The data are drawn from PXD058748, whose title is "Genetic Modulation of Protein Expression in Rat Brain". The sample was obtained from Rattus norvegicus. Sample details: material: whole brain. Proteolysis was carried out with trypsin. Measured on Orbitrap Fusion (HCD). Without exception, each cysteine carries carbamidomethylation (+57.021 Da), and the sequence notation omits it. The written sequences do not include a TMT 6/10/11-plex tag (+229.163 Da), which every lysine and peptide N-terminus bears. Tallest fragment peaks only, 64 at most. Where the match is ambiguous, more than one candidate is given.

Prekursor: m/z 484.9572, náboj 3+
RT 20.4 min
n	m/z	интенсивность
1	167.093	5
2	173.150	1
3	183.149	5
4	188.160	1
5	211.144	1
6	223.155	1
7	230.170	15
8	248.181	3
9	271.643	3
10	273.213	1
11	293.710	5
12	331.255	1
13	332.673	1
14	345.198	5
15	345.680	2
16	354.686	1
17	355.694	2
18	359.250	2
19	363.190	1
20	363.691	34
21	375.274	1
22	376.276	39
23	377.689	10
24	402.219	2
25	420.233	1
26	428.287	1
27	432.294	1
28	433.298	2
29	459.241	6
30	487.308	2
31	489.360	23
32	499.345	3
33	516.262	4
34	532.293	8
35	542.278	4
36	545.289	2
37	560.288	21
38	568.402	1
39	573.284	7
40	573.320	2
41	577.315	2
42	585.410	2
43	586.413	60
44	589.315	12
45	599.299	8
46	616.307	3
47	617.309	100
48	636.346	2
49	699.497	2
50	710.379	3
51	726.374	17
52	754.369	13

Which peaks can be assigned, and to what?
int(IP-CO) 183.149
int(IP) 211.144
whole tag 230.170
y3++ 293.710
b1 345.198
y1-NH3 359.250
y1 376.276
b6++ 377.689
b2 402.219
b3 459.241
y2 489.360
a4 532.293
b4-H2O 542.278
b4 560.288
y3-H2O 568.402
y3 586.413
a5 589.315
b5-H2O 599.299
b5 617.309
y4 699.497
a6 726.374
b6 754.369

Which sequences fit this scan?
DGGTGHIPLK [99%]